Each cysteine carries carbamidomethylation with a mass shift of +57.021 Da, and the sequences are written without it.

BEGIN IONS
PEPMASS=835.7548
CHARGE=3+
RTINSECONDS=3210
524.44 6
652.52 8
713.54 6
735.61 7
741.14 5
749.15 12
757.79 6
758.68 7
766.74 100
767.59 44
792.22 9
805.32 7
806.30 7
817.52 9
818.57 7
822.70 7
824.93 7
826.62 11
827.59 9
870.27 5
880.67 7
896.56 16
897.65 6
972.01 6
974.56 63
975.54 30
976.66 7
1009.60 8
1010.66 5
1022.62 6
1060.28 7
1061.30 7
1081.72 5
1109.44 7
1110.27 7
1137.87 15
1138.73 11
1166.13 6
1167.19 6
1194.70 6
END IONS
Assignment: RQESGSSLEPPSGLALEDGAHVLR
ID confidence: fairly high, 90%
PTMs: none
Share of listed intensity explained: 49%
Bonds covered: 8 of 23
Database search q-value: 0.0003
Protein match: Trafficking protein particle complex subunit 10 (Trappc10, Q3TLI0)
Position in protein: 704-727
Taxon: Mus musculus
Measured neutral mass: 2504.243 Da
Order not fixed by the main ion series: R1-E9, P10-L14, G19-A20, V22-R24
Peaks accounted for: 524.44 -> y4; 652.52 -> y6; 713.54 -> b14^2+; 749.15 -> b15^2+; 766.74 -> y15^2+; 817.52 -> a8; 870.27 -> b17^2+; 896.56 -> y8; 897.65 -> y8 isotope; 974.56 -> b9 or y19^2+; 1009.60 -> y9; 1010.66 -> y9 isotope; 1060.28 -> b21^2+

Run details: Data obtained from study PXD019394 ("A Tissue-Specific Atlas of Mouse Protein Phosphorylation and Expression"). Sample source (organism): Mus musculus. The digestion used trypsin. Instrument: LTQ Orbitrap; fragmentation: CID. Fragment masses are of low resolution, good to about 0.5 m/z.